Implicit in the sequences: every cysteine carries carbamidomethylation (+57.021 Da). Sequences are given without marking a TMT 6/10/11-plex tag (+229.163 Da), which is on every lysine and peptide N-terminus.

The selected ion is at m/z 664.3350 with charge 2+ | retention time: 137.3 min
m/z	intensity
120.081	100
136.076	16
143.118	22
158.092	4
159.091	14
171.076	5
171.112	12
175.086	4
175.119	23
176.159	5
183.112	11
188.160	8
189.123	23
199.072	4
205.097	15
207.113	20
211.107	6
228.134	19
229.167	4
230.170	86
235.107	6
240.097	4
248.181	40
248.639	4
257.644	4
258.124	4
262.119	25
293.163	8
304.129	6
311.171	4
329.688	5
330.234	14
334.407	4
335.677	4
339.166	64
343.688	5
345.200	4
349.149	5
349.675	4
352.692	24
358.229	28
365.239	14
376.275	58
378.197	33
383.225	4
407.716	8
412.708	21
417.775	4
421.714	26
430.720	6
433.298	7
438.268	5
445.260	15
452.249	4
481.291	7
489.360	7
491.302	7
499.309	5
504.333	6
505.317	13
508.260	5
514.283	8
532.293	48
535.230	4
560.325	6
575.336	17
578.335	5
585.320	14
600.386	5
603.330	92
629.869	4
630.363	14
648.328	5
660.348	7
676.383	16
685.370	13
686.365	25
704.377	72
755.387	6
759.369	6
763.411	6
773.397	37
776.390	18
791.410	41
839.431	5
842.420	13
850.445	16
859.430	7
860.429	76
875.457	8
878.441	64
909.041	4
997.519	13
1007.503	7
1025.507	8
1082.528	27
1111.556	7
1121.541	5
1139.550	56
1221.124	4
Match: QSSATSSFGGLG - 0.99
Modified residues: only the fixed ones
Monoisotopic mass: 1326.6618 Da
Mass error: -4.8 ppm
Intensity explained: 60%
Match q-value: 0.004
Protein match: Keratin, type I cytoskeletal 19 (KRT19, P08727)
Neutral mass: 1326.655 Da
Termini: one end was not made by the enzyme
Order taken from the database: L11-G12
Matched peaks:
- 120.081: imm(F)
- 603.330: b4
- 230.170: whole tag
- 860.429: b7-H2O
- 704.377: b5
- 878.441: b7
- 1139.550: b10
- 532.293: b3
- 791.410: b6
- 773.397: b6-H2O
- 358.229: b1
- 1082.528: b9
- 262.119: int. FGG
- 686.365: b5-H2O
- 189.123: y2
- 207.113: int. SF-CO
- 228.134: y3-H2O
- 575.336: a4
- 676.383: a5
- 850.445: a7
- 445.260: b2
- 205.097: int. FG
- 330.234: a1
- 585.320: b4-H2O
- 997.519: a8
- 171.112: y2-H2O
- 1025.507: b8
- 514.283: b3-H2O
- 1111.556: a10
- 1007.503: b8-H2O
- 235.107: int. SF
- 763.411: a6
- 1121.541: b10-H2O
- 349.149: int. SFGG

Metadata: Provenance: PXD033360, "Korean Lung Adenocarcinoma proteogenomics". Sampled organism(s): Homo sapiens. Proteogenomic study of lung adenocarcinoma in never-smokers lacking EGFR and ALK alterations, integrating genome, transcriptome and TMT-based proteome and phosphoproteome of tumors and adjacent normal tissue. Tumors were classified into proliferation, immune, angiogenesis and metabolism subgroups with distinct outcomes. Each run is one high-pH fraction of a TMT 10-plex set mixing several patients' samples. Recorded for this sample: material: lung tissue; clinical group: never-smoker lung adenocarcinoma without EGFR or ALK alteration; extract: tryptic peptides, high-pH reversed-phase fraction, global proteome; fraction: 9. For digestion, trypsin was used. Measured on Q Exactive (HCD).